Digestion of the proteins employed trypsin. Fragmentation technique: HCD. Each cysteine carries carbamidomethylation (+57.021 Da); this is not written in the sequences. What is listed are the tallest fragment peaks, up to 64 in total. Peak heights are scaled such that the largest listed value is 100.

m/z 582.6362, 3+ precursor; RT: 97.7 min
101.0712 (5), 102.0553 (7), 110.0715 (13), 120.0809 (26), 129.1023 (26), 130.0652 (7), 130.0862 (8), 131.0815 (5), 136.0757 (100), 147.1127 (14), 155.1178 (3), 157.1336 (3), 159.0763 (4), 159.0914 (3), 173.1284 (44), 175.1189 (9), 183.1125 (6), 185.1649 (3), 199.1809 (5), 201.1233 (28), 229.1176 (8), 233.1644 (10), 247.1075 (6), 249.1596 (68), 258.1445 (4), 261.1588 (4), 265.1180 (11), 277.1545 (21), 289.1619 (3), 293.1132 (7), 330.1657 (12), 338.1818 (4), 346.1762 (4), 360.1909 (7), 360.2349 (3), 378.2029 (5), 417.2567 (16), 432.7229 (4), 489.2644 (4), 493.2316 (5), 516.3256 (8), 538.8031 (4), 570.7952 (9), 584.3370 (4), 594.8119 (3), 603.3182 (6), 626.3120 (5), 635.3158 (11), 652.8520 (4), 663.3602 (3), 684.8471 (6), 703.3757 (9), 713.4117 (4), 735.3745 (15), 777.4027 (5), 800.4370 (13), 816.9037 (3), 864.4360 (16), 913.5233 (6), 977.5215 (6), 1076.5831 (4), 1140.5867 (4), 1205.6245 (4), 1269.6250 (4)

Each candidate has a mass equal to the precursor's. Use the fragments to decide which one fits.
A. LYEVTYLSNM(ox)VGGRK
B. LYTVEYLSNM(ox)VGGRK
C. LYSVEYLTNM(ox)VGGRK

It is B, LYTVEYLSNM(ox)VGGRK. The b and y ions that match come to 15 for A, 19 for B and 9 for C.

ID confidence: near certain, 99%
Fragment annotation:
  102.0553 E immonium
  129.1023 y(1)-H2O
  130.0862 y(1)-NH3
  136.0757 Y immonium
  147.1127 y(1)
  173.1284 internal-TV-CO
  183.1125 internal-TV-H2O
  201.1233 internal-TV
  229.1176 internal-VE
  247.1075 internal-YT-H2O
  249.1596 a(2)
  265.1180 internal-YT
  277.1545 b(2)
  293.1132 internal-EY
  330.1657 internal-TVE
  360.1909 b(3)-H2O
  360.2349 y(3)
  378.2029 b(3)
  417.2567 y(4)
  432.7229 y(8)++
  489.2644 y(9)++
  493.2316 internal-YTVE
  516.3256 y(5)
  570.7952 y(10)++
  603.3182 y(11)-CH4SO++
  626.3120 y(11)-H2O++
  635.3158 y(11)++
  652.8520 y(12)-CH4SO++
  663.3602 y(6)
  684.8471 y(12)++
  703.3757 y(13)-CH4SO++
  735.3745 y(13)++
  777.4027 y(7)
  800.4370 y(8)-CH4SO
  816.9037 y(14)++
  864.4360 y(8)
  913.5233 y(9)-CH4SO
  977.5215 y(9)
  1076.5831 y(10)-CH4SO
  1140.5867 y(10)
  1205.6245 y(11)-CH4SO
  1269.6250 y(11)